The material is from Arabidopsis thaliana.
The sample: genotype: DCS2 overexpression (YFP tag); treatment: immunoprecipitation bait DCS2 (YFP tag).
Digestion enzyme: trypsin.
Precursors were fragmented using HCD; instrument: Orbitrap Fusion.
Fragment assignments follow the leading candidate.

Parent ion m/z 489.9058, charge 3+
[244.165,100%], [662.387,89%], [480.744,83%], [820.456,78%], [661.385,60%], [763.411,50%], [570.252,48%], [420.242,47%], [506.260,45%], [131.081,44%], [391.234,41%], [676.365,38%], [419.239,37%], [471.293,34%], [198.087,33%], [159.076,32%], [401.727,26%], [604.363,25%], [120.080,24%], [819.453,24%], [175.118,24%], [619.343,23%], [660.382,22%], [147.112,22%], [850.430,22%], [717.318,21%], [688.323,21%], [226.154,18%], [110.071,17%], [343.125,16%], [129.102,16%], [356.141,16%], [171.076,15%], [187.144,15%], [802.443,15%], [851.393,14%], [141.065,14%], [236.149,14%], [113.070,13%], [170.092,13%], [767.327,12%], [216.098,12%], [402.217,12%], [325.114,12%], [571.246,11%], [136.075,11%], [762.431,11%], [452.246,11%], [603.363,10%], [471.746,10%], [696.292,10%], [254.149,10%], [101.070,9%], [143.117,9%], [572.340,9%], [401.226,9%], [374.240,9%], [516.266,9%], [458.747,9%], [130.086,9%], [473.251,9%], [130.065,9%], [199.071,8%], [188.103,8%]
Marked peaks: {"147.112": "y1", "374.240": "y4", "471.293": "y5", "236.149": "y5^2", "572.340": "y6", "356.141": "b3", "696.292": "b6", "767.327": "b7", "129.102": "y1-H2O", "130.086": "y1-NH3", "110.071": "immonium H"}
Top candidate: SMHPGWAETPGVAK - strong, 90%
Elemental formula: C65H98N18O19S; Calculated mass: 1466.6976 Da; Mass error: -1.4 ppm; Backbone bonds with an ion: 7 of 13; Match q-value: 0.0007; Specificity: one end was not made by the enzyme; Residues the ladder does not order: S1-H3, P4-W6, G11-A13